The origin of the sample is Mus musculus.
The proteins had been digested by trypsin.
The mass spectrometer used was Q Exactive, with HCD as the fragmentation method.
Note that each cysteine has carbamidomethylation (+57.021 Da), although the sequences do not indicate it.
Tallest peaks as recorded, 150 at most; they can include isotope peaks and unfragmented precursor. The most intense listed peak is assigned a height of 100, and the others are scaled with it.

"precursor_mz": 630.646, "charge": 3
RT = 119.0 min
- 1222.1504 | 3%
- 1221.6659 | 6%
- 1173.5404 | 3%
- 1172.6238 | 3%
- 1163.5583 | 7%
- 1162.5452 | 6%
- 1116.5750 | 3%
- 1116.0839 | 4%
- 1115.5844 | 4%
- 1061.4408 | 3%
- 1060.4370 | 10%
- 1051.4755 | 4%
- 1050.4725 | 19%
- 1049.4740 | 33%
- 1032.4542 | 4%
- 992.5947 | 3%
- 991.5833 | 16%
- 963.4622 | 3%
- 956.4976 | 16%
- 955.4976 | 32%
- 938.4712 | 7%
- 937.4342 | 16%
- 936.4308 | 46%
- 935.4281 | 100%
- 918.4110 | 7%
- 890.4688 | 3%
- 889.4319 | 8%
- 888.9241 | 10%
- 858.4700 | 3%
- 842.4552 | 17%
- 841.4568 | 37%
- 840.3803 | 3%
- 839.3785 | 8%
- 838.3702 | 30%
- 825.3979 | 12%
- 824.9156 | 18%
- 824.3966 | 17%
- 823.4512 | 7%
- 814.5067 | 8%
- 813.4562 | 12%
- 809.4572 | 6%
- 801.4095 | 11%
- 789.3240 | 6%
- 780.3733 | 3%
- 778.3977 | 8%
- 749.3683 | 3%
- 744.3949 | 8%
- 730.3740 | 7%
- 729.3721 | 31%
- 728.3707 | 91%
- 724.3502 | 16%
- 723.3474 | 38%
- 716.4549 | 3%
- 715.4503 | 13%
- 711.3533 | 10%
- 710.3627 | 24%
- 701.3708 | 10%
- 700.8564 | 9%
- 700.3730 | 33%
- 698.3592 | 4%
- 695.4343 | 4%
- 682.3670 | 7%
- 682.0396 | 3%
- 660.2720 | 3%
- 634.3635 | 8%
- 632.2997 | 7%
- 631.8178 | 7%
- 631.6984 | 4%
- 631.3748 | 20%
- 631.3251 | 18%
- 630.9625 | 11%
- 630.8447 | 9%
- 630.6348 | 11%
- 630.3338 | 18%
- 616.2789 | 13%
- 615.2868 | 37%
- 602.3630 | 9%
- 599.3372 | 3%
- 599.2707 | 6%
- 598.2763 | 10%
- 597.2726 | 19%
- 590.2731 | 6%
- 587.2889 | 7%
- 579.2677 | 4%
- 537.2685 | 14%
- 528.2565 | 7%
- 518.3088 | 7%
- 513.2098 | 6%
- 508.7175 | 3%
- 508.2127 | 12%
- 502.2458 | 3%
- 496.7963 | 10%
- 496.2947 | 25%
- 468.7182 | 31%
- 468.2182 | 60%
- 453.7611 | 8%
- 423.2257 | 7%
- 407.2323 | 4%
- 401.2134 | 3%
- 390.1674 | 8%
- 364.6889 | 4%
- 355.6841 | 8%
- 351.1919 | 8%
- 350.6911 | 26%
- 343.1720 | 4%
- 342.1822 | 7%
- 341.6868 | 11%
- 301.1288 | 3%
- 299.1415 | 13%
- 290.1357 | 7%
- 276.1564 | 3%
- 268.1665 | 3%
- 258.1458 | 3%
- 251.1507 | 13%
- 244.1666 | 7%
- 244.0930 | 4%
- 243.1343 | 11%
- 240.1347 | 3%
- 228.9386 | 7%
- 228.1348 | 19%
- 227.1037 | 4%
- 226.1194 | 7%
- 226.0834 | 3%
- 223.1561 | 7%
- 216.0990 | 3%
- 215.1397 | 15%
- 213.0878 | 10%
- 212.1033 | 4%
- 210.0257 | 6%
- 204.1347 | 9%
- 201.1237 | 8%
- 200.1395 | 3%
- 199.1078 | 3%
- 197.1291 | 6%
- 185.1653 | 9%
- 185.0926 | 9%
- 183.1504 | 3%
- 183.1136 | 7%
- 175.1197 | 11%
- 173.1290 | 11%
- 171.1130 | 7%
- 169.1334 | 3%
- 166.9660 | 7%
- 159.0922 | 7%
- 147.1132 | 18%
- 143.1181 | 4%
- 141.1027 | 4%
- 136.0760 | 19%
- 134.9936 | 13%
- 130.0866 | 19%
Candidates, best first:
1. ENRQSIINPDWNFEK: 99%
Elemental formula: C83H124N24O27
Calculated mass: 1888.9068 Da
Bonds covered: 12 of 14
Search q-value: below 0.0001
From protein: Vesicle-fusing ATPase (Nsf, P46460)
Location: 203-217
Protein's organism: Mus musculus
Fragment ions:
147.1132,y1 +K
276.1564,y2 +E
423.2257,y3 +F
537.2685,y4 +N
723.3474,y5 +W
838.3702,y6 +D
935.4281,y7 +P
468.2182,y7²⁺
1049.4740,y8 +N
244.0930,b2 +EN
528.2565,b4 +RQ
615.2868,b5 +S
728.3707,b6 +I
364.6889,b6²⁺
841.4568,b7 +I
955.4976,b8 +N
130.0866,y1-NH3
258.1458,y2-H2O
1032.4542,y8-NH3
226.0834,b2-H2O
597.2726,b5-H2O
299.1415,b5-H2O²⁺
710.3627,b6-H2O
355.6841,b6-H2O²⁺
823.4512,b7-H2O
938.4712,b8-NH3
216.0990,a2
587.2889,a5
700.3730,a6
813.4562,a7
173.1290,int(SI-CO)
183.1136,int(SI-H2O)
185.0926,int(PD-CO)
200.1395,int(IN-CO)
201.1237,int(SI)
212.1033,int(NP)
213.0878,int(PD)
228.1348,int(IN)
301.1288,int(WN)
513.2098,int(NPDW)
789.3240,int(PDWNFE)
159.0922,W immonium
468.7182,y7²⁺ iso1
598.2763,b5-H2O iso1
701.3708,a6 iso1
724.3502,y5 iso1
729.3721,b6 iso1
730.3740,b6 iso2
839.3785,y6 iso1
840.3803,y6 iso2
842.4552,b7 iso1
936.4308,y7 iso1
937.4342,y7 iso2
956.4976,b8 iso1
1050.4725,y8 iso1
1051.4755,y8 iso2